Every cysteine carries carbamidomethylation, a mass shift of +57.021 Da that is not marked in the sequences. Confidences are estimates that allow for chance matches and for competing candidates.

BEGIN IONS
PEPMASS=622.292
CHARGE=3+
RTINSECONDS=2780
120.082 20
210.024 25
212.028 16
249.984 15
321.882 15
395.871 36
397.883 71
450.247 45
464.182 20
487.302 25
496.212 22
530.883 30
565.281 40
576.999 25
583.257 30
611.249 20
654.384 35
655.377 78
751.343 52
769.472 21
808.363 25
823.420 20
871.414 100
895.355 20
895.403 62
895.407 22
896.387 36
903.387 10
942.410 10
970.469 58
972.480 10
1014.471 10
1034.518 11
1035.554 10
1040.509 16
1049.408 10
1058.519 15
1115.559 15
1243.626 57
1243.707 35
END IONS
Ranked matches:
#1 FLPHGDGFVSGGEDGFAR, probability 0.90
Molecular formula: C84H117N23O26 | Explained intensity: 34% | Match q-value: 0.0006 | Measured neutral mass: 1863.854 Da | Residues whose order the peaks leave open: F1-F8, G12-E13, G15-R18
Explained peaks: 450.25 -> y4; 565.28 -> y5; 751.34 -> y7; 808.36 -> y8; 895.40 -> y9; 871.41 -> b8; 970.47 -> b9; 120.08 -> imm(F)

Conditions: The peptides come from proteins digested with trypsin.